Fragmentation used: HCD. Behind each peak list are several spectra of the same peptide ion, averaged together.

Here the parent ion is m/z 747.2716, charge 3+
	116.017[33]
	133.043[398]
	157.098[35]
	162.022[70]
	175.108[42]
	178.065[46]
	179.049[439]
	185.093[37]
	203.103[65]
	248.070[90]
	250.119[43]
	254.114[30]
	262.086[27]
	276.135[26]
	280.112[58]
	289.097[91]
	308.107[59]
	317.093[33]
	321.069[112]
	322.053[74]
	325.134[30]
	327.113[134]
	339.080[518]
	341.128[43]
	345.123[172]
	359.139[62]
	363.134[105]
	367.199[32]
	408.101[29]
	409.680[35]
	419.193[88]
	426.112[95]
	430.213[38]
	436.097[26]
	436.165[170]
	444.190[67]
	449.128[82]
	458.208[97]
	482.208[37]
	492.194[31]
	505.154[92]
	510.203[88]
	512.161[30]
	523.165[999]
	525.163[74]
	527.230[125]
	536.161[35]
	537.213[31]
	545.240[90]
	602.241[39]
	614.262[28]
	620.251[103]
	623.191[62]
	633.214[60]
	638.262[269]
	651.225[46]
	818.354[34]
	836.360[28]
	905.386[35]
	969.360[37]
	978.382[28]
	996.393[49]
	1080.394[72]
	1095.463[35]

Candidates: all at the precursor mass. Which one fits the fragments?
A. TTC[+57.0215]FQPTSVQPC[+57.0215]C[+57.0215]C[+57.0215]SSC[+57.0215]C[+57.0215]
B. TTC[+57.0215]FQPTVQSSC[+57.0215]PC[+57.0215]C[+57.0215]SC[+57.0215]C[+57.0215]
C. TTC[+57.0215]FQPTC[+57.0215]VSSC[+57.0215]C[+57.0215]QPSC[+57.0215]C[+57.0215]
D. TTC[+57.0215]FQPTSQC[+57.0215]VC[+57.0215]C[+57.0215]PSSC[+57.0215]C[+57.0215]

C, namely TTC[+57.0215]FQPTC[+57.0215]VSSC[+57.0215]C[+57.0215]QPSC[+57.0215]C[+57.0215].

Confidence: 0.99
Fragment annotation: 133.04 C(cam) immonium, 175.11 a2, 179.05 y1, 185.09 b2-H2O, 203.10 b2, 248.07 int SC[+57.0215], 262.09 int TC[+57.0215], 276.14 int FQ, 280.11 int C[+57.0215]F-CO, 289.10 int C[+57.0215]Q, 308.11 int C[+57.0215]F, 321.07 y2-H2O, 339.08 y2, 341.13 int PTC[+57.0215]-H2O, 345.12 b3-H2O, 359.14 int PTC[+57.0215], 363.13 b3, 408.10 y3-H2O, 426.11 y3, 436.17 int C[+57.0215]FQ, 449.13 int C[+57.0215]C[+57.0215]Q, 458.21 int PTC[+57.0215]V, 482.21 a4, 492.19 b4-H2O, 505.15 y4-H2O, 510.20 b4, 523.17 y4, 536.16 int SC[+57.0215]C[+57.0215]Q, 537.21 int TC[+57.0215]FQ, 545.24 int PTC[+57.0215]VS, 620.25 b5-H2O, 633.21 y5-H2O, 638.26 b5, 651.23 y5, 818.35 b7-H2O, 836.36 b7, 978.38 b8-H2O, 996.39 b8, 1095.46 b9